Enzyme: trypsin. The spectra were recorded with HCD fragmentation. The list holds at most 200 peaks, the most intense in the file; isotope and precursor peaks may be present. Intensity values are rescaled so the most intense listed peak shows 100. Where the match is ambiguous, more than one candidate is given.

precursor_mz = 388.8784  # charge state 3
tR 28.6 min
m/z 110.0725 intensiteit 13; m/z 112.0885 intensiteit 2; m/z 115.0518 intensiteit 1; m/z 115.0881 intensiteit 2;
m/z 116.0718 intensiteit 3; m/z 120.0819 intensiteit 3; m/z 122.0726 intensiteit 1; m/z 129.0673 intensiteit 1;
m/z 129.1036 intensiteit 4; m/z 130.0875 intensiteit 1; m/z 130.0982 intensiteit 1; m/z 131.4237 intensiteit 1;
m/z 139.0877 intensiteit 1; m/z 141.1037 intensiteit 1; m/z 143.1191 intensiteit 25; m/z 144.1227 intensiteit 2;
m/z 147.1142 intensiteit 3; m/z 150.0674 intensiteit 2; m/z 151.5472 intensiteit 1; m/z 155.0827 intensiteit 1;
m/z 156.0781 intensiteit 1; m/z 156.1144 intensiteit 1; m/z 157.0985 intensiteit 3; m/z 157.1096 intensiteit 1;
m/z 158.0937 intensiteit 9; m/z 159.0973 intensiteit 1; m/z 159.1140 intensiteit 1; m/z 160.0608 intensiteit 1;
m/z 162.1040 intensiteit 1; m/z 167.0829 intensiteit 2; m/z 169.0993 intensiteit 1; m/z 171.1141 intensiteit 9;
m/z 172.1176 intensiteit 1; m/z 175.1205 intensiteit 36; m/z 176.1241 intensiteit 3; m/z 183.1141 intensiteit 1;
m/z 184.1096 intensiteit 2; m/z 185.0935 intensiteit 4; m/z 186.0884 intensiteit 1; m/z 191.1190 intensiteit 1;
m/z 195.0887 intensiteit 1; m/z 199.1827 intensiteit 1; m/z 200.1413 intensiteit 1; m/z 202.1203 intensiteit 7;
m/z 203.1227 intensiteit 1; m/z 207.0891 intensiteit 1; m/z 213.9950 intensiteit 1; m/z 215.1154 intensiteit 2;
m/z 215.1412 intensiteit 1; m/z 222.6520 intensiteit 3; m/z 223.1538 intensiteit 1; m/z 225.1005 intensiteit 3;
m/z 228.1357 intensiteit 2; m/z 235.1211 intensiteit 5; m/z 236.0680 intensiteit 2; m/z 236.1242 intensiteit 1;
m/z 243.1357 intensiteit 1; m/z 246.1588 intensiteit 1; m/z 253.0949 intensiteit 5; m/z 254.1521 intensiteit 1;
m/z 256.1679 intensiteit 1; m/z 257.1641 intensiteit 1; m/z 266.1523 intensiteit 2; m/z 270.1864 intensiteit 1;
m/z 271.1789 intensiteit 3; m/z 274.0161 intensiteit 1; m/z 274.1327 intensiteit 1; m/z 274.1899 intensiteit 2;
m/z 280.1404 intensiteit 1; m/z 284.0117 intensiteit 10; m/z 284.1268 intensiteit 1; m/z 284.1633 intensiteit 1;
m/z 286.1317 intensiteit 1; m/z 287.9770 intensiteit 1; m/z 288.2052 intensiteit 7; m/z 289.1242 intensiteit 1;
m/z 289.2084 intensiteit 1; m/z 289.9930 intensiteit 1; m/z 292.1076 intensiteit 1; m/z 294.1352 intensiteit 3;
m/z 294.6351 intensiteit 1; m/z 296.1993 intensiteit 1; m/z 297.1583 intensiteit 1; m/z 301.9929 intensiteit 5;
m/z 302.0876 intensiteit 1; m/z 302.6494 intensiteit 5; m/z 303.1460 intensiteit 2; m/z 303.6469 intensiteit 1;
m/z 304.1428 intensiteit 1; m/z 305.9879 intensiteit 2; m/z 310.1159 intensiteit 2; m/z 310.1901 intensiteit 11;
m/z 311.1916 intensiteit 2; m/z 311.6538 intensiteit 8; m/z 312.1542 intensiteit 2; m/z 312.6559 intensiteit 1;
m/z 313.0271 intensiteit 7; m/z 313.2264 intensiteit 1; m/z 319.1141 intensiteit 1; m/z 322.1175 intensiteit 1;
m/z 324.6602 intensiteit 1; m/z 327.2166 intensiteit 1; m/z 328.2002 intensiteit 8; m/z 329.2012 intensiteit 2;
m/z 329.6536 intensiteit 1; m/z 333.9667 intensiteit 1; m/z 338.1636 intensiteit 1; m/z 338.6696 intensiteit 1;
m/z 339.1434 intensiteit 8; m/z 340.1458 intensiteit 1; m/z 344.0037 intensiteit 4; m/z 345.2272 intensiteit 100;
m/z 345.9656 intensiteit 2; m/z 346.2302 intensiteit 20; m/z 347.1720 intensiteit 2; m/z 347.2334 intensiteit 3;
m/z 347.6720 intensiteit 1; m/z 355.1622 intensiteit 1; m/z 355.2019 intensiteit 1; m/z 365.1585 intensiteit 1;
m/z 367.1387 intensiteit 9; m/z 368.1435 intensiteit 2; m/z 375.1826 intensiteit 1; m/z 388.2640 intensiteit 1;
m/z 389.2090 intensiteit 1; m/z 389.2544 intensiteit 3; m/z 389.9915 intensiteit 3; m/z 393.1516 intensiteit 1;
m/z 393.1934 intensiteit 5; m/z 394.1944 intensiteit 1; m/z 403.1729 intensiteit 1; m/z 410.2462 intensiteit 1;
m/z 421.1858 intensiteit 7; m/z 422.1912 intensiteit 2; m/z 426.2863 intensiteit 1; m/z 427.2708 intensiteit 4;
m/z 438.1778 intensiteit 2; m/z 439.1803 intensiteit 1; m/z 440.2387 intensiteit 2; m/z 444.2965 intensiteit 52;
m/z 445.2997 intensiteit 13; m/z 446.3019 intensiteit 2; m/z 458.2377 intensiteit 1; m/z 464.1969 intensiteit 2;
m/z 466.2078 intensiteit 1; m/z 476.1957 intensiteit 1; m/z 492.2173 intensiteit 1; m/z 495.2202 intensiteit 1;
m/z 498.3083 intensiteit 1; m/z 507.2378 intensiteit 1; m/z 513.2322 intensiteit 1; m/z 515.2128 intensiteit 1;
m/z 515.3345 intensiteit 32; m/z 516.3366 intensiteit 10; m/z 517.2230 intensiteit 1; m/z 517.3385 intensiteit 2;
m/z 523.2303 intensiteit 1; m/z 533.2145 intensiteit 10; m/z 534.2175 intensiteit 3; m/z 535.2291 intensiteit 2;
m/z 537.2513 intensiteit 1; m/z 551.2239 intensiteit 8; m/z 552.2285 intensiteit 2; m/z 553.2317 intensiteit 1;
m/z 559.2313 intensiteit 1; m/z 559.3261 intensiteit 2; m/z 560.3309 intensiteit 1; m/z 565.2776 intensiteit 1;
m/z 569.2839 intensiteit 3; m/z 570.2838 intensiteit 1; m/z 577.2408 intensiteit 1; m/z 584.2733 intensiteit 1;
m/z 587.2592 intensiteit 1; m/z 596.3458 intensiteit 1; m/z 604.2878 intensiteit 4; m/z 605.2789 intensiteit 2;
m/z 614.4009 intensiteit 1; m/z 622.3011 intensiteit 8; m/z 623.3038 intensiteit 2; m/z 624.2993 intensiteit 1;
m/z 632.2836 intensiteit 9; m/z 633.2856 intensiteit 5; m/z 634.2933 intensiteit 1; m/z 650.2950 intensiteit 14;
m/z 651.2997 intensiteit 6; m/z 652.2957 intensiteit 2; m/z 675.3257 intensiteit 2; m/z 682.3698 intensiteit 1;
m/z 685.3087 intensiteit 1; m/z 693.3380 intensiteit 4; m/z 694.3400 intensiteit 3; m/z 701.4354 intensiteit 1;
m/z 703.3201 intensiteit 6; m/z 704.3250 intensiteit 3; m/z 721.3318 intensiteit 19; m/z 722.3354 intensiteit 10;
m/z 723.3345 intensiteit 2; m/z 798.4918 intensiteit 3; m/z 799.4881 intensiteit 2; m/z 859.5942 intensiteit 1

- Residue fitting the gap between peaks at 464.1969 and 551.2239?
  Peak-to-peak difference 87.0270; matches serine (S), residue mass 87.0320.

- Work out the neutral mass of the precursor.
  With 1.00728 as the proton mass, (m/z − 1.00728) × 3 = 1163.613 Da.

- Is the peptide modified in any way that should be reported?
  No modification to report.

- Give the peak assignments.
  [(110.0725, "imm(H)"), (112.0885, "imm(R-NH3)"), (115.0518, "b2"), (129.1036, "internal VG-CO"), (143.1191, "internal VA-CO"), (144.1227, "internal VA-CO isotope"), (157.0985, "internal VG"), (157.1096, "y1-H2O"), (158.0937, "y1-NH3"), (159.0973, "y1-NH3 isotope"), (167.0829, "internal PS-H2O"), (171.1141, "internal VA"), (172.1176, "internal VA isotope"), (175.1205, "y1"), (176.1241, "y1 isotope"), (185.0935, "internal PS"), (222.6520, "y4++"), (223.1538, "y4++ isotope"), (225.1005, "internal DH-CO"), (228.1357, "internal AVG"), (235.1211, "internal HP"), (236.1242, "internal HP isotope"), (253.0949, "internal DH"), (266.1523, "internal PSV-H2O"), (271.1789, "y2-NH3"), (284.1633, "internal PSV"), (288.2052, "y2"), (289.2084, "y2 isotope"), (310.1159, "internal GDH"), (327.2166, "y3-H2O"), (328.2002, "y3-NH3"), (329.2012, "y3-NH3 isotope"), (339.1434, "a4"), (340.1458, "a4 isotope"), (345.2272, "y3"), (346.2302, "y3 isotope"), (347.2334, "y3 2nd isotope"), (355.2019, "internal PSVA"), (367.1387, "b4"), (368.1435, "b4 isotope"), (426.2863, "y4-H2O"), (427.2708, "y4-NH3"), (444.2965, "y4"), (445.2997, "y4 isotope"), (446.3019, "y4 2nd isotope"), (464.1969, "b5"), (498.3083, "y5-NH3"), (515.3345, "y5"), (516.3366, "y5 isotope"), (517.3385, "y5 2nd isotope"), (523.2303, "a6"), (533.2145, "b6-H2O"), (534.2175, "b6-H2O isotope"), (551.2239, "b6"), (552.2285, "b6 isotope"), (553.2317, "b6 2nd isotope"), (614.4009, "y6"), (622.3011, "a7"), (623.3038, "a7 isotope"), (632.2836, "b7-H2O"), (633.2856, "b7-H2O isotope"), (634.2933, "b7-H2O 2nd isotope"), (650.2950, "b7"), (651.2997, "b7 isotope"), (693.3380, "a8"), (694.3400, "a8 isotope"), (701.4354, "y7"), (703.3201, "b8-H2O"), (704.3250, "b8-H2O isotope"), (721.3318, "b8"), (722.3354, "b8 isotope"), (723.3345, "b8 2nd isotope"), (798.4918, "y8"), (799.4881, "y8 isotope")]

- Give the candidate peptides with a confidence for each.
  GGDHPSVAVGIR (near certain, 99%)